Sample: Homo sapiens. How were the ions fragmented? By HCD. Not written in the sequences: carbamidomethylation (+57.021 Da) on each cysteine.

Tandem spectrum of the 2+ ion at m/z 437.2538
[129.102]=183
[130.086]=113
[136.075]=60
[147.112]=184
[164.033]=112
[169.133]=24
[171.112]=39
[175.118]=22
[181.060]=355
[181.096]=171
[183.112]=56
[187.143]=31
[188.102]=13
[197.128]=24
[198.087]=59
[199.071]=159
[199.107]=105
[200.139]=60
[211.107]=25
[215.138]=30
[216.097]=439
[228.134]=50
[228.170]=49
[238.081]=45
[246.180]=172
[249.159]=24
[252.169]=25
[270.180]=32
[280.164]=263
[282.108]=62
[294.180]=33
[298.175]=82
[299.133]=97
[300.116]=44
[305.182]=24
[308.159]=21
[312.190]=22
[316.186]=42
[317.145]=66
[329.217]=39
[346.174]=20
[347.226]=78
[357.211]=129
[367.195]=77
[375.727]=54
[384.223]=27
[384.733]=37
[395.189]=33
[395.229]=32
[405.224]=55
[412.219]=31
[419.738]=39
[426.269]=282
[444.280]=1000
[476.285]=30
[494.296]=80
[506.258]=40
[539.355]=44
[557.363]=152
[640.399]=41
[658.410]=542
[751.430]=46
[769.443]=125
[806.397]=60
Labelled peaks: 147.112: y1, 246.180: y2, 347.226: y3, 444.280: y4, 557.363: y5, 658.410: y6, 216.097: b2, 317.145: b3, 129.102: y1-H2O, 130.086: y1-NH3, 228.170: y2-H2O, 329.217: y3-H2O, 426.269: y4-H2O, 539.355: y5-H2O, 270.180: y5-H2O++, 640.399: y6-H2O, 769.443: y7-NH3, 384.733: y7-H2O++, 198.087: b2-H2O, 199.071: b2-NH3, 299.133: b3-H2O, 300.116: b3-NH3, 412.219: b4-H2O, 188.102: a2, 171.112: int PT-CO, 181.096: int PT-H2O, 187.143: int TL-CO, 197.128: int TL-H2O, 199.107: int PT, 215.138: int TL, 280.164: int PTV-H2O, 294.180: int TLP-H2O, 298.175: int PTV, 312.190: int TLP
Possible sequences: {"SQTLPTVK": "99%"}
PTMs: none
Molecular formula: C38H68N10O13
Theoretical neutral mass: 872.4967 Da
Organism: Homo sapiens